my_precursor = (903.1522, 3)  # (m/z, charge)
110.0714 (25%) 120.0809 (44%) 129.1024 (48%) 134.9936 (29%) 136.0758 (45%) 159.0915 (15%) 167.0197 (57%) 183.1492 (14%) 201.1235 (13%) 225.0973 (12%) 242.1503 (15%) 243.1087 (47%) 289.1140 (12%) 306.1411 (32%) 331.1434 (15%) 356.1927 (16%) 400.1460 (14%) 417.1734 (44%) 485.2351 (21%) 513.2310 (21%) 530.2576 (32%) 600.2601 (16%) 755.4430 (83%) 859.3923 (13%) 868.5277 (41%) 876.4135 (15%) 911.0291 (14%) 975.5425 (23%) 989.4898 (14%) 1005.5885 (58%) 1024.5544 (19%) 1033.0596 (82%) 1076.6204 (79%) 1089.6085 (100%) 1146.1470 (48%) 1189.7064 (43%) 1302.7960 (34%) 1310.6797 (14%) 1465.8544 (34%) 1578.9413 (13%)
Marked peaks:
755.4430 y6
868.5277 y7
1005.5885 y8
1076.6204 y9
1189.7064 y10
1302.7960 y11
1465.8544 y12
1578.9413 y13
911.0291 y15^2+
975.5425 y16^2+
1033.0596 y17^2+
1089.6085 y18^2+
1146.1470 y19^2+
289.1140 b3
417.1734 b4
530.2576 b5
242.1503 y2-18
1024.5544 y17-17^2+
400.1460 b4-17
513.2310 b5-17
243.1087 internal-NQ
356.1927 internal-NQL
485.2351 internal-ENQL
110.0714 Imm-H
136.0758 Imm-Y
What it could be: {"SSNQLIDENQLYLIAHLPRLEQL": "firm, 99%"}
Modifications: none
Chemical formula: C120H195N33O38
Calculated monoisotopic mass: 2706.4341 Da
Error: +0.3 ppm
Share of listed intensity explained: 73%
Bond coverage: 14 of 22
Protein: Tubulin-specific chaperone E (TBCE, Q15813)
Species: Homo sapiens
Neutral mass: 2706.435 Da

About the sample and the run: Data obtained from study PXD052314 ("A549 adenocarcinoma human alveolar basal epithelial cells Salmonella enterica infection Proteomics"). Organisms in this study: Escherichia coli and Homo sapiens. Experimental condition: strain: A549; material: cells. These are peptides measured without any protease digest. Mass spectrometer Orbitrap Exploris 480, fragmentation HCD.